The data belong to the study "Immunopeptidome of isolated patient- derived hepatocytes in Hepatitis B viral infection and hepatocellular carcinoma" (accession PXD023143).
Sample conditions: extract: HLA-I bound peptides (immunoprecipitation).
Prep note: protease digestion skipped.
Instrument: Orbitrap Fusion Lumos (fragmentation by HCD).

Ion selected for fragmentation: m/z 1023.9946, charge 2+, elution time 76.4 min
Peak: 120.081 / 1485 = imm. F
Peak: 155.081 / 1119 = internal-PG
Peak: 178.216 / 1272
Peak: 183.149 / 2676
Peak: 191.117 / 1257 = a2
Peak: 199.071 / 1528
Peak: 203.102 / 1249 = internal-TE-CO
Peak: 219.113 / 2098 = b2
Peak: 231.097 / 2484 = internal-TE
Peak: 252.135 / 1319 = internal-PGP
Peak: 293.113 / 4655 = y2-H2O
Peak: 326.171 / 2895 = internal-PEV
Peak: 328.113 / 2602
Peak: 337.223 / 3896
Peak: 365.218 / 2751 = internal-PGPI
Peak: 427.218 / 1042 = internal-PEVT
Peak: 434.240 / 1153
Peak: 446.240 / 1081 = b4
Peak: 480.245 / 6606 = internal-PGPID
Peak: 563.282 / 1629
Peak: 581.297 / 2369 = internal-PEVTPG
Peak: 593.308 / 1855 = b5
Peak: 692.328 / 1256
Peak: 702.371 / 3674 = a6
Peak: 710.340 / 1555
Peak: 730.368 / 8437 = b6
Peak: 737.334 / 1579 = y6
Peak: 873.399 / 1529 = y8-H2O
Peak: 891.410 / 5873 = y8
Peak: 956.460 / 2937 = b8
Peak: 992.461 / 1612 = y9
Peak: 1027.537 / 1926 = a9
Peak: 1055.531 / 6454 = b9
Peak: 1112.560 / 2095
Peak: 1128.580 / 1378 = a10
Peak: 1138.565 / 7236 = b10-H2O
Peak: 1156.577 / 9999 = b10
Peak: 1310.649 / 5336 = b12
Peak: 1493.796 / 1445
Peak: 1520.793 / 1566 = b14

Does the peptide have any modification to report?
No, nothing to report.

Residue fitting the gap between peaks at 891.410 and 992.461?
Here the gap is 101.051, a match for threonine (T) with its residue mass of 101.048.

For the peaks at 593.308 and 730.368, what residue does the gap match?
The gap amounts to 137.060; the matching residue is histidine (H) at residue mass 137.059.

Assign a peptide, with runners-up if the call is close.
#1 FAVQFHPEVTPGPIDTEY | 0.99